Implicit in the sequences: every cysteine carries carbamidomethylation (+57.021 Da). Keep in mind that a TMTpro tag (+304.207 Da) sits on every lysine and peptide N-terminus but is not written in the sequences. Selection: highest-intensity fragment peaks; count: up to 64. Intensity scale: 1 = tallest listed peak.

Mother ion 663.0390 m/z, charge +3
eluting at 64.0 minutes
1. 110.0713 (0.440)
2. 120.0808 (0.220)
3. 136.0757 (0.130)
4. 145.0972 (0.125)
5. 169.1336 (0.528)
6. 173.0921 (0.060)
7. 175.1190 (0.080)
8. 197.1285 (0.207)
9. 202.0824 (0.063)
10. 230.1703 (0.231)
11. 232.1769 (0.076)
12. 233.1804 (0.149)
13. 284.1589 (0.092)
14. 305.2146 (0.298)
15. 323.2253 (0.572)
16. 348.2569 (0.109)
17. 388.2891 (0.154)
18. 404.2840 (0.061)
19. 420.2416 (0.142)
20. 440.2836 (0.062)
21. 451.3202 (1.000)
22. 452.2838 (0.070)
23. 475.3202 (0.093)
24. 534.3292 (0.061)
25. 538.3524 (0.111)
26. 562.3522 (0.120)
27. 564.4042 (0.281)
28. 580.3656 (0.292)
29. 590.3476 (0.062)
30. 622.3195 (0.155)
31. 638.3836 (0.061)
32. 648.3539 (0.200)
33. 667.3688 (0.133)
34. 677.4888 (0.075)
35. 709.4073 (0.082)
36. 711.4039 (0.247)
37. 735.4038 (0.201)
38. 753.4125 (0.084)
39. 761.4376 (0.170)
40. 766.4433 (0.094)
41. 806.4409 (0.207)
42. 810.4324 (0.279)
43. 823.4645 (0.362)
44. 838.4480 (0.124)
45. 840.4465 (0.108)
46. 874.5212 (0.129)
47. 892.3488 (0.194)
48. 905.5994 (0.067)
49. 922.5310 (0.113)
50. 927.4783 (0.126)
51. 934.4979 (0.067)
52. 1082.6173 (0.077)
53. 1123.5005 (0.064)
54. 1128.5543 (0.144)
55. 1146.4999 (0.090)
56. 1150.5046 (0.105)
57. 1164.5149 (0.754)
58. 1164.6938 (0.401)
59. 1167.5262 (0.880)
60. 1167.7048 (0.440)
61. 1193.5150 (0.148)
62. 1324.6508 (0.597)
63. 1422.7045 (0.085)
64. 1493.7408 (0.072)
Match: FQSVGVQVEEEK (confidence 99%)
Theoretical neutral mass: 1986.0919 Da
Mass error: +1.6 ppm
Intensity explained: 24%
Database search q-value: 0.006
Organism: Rattus norvegicus
Neutral mass: 1986.095 Da
Order not fixed by the main ion series: Q2-S3, Q7-V8
Peaks accounted for: y1 (451.3202), y2 (580.3656), y3 (709.4073), y4 (838.4480), b1 (452.2838), b3 (667.3688), b4 (766.4433), b5 (823.4645), b6 (922.5310), y2-H2O (562.3522), b5-NH3 (806.4409), imm F (120.0808), tag ion (305.2146)

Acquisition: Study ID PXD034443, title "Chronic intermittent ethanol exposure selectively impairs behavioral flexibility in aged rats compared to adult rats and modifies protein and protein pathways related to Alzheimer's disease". The origin of the sample is Rattus norvegicus. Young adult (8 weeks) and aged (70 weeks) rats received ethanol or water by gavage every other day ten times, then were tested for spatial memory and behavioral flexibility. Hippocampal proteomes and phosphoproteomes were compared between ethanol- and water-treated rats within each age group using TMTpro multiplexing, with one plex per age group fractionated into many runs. Recorded for this sample: material: hippocampus; time: aged (70 weeks old at start); tmt mix: ethanol gavage and water gavage rats; fraction: 1. Digestion enzyme: trypsin. The measurements were made on Q Exactive HF.